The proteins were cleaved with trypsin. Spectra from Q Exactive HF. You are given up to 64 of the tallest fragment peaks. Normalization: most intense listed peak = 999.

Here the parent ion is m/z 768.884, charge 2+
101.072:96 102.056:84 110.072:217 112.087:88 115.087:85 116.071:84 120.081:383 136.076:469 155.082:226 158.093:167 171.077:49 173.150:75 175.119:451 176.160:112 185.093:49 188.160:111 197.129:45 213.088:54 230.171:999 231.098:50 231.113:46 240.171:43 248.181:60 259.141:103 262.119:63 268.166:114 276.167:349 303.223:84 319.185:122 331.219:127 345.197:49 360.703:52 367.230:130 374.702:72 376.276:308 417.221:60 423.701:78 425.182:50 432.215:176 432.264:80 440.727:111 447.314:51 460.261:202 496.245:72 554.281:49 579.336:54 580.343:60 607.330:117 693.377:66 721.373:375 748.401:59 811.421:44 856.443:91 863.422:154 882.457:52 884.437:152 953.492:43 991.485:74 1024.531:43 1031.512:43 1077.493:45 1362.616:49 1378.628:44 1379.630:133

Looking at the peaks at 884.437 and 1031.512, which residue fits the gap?
The gap is 147.075, which matches phenylalanine (F), residue mass 147.068.

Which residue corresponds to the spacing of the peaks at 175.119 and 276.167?
A residue mass of 101.048, that of threonine (T), matches the observed gap of 101.048.

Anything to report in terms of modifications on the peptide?
Yes, it is modified: a TMT 6/10/11-plex tag on the N-terminus.

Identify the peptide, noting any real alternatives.
[+229.1629]-TEFNYFTETR, near certain, 99%

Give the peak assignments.
immonium E 102.06 | immonium R-NH3 112.09 | immonium F 120.08 | immonium Y 136.08 | y1-NH3+ 158.09 | y1+ 175.12 | intact tag 230.17 | y2-NH3+ 259.14 | y2+ 276.17 | a1+ 303.22 | b1+ 331.22 | internal FNY 425.18 | a2+ 432.26 | b2+ 460.26 | a3+ 579.34 | b3+ 607.33 | a4+ 693.38 | b4+ 721.37 | a5+ 856.44 | b5+ 884.44 | b6+ 1031.51 | y8+ 1077.49

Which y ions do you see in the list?
y1, y2 and y8.

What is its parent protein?
Protein prune homolog 2 (Prune2, Q52KR3), residues 64 to 73.

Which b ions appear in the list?
b1, b2, b3, b4, b5 and b6.

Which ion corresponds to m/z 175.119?
The signal at m/z 175.119 corresponds to y1+, namely the last residue (R), charge 1+.